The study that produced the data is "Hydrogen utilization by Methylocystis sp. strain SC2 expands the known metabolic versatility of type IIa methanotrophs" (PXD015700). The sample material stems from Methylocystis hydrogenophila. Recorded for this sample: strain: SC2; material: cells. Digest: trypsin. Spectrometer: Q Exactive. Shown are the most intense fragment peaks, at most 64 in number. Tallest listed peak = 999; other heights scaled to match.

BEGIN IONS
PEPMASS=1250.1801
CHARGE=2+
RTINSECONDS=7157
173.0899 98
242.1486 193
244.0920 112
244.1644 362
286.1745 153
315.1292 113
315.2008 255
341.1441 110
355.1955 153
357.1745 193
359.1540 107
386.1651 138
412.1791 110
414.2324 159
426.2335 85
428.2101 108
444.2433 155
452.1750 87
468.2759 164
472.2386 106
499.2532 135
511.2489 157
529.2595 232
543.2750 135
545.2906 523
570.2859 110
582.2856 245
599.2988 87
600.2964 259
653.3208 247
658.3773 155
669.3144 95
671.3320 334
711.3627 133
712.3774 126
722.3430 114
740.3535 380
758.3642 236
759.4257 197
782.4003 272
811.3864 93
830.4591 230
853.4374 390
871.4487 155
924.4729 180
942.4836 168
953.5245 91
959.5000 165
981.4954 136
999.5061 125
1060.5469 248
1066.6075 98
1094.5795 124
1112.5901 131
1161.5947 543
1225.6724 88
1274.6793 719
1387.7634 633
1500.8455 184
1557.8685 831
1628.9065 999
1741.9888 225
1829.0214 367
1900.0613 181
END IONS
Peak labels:
y2 +PK: 244.1644
y3 +A: 315.2008
y4 +E: 444.2433
y5 +T: 545.2906
y6 +I: 658.3773
y7 +T: 759.4257
y8 +A: 830.4591
y9 +E: 959.5000
y10 +T: 1060.5469
y11 +T: 1161.5947
y12 +I: 1274.6793
y13 +I: 1387.7634
y14 +L: 1500.8455
y15 +G: 1557.8685
y16 +A: 1628.9065
y17 +I: 1741.9888
y18 +S: 1829.0214
y19 +A: 1900.0613
b2 +TA: 173.0899
b3 +L: 286.1745
b4 +Q: 414.2324
b5 +D: 529.2595
b6 +A: 600.2964
b7 +A: 671.3320
b8 +S: 758.3642
b9 +I: 871.4487
b10 +A: 942.4836
b11 +G: 999.5061
b12 +L: 1112.5901
b13 +I: 1225.6724
y4-H2O: 426.2335
b5-H2O: 511.2489
b6-H2O: 582.2856
b7-H2O: 653.3208
b8-H2O: 740.3535
b9-H2O: 853.4374
b10-H2O: 924.4729
b11-H2O: 981.4954
b12-H2O: 1094.5795
LQ internal: 242.1486
QD internal: 244.0920
QDA internal: 315.1292
LQD internal: 357.1745
QDAA internal: 386.1651
ALQD internal: 428.2101
Sequence: TALQDAASIAGLIITTEATITEAPK
Confidence in the match: 0.99
Not ruled out: n/a
Precursor mass error: -0.9 ppm; Intensity explained: 84%; Cleavages seen: 22 of 24; Order taken from the database: T1-A2, P24-K25